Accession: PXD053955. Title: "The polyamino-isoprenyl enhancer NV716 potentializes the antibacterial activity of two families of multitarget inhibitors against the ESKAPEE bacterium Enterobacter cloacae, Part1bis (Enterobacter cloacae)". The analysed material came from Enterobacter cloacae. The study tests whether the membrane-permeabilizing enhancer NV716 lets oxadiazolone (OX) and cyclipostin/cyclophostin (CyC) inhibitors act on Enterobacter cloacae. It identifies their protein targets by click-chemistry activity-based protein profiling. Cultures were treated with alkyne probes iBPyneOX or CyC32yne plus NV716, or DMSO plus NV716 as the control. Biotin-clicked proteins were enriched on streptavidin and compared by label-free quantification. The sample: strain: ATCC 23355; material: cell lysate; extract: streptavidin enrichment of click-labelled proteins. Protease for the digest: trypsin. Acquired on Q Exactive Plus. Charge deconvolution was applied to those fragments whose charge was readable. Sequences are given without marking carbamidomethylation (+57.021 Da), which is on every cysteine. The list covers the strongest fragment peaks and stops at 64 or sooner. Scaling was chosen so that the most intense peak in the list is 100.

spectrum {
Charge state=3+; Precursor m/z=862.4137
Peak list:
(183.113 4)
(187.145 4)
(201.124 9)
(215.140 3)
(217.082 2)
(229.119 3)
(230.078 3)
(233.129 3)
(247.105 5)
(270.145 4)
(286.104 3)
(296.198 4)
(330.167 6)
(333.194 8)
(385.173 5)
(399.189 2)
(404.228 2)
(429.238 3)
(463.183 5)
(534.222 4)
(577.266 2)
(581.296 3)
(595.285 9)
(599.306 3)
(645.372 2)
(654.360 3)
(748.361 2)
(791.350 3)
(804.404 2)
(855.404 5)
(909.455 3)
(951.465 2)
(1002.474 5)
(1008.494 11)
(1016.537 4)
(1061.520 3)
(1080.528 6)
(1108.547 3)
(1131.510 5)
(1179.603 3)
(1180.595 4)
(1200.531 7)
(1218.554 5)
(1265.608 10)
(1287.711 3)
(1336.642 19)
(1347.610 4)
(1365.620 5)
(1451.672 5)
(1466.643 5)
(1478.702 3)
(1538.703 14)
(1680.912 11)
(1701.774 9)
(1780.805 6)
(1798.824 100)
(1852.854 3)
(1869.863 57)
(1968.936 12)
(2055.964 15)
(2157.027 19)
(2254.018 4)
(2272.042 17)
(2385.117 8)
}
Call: VTIDTSVAPYSDAWAGFRGEEWK
Conf.: 99%
Modifications: none
Chemical formula: C118H169N29O37
Calculated mass: 2584.2234 Da
Mass error: -1.6 ppm
Share of listed intensity explained: 74%
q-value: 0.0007
Organism: Enterobacter cloacae
Observed mass: 2584.219 Da
Order not shown by the fragments: V1-T2, W14-A15, R18-E21, W22-K23
Peak assignments: 1798.824 = y15, 1869.863 = y16, 2157.027 = y19, 1336.642 = y11, 2272.042 = y20, 2055.964 = y18, 1538.703 = y13, 1968.936 = y17, 1008.494 = y8, 1265.608 = y10, 201.124 = b2, 1701.774 = y14, 333.194 = y2, 2385.117 = y21, 1780.805 = y15-H2O, 330.167 = int TID, 463.183 = int PYSD, 1451.672 = y12, 2254.018 = y20-H2O, 534.222 = int PYSDA, 296.198 = b3-H2O, 187.145 = int TI-CO, 183.113 = b2-H2O, 599.306 = b6-H2O, 1852.854 = y16-NH3, 229.119 = int ID, 215.140 = int TI, 1061.520 = y9-H2O, 429.238 = b4, 217.082 = int DT, 951.465 = y7, 804.404 = y6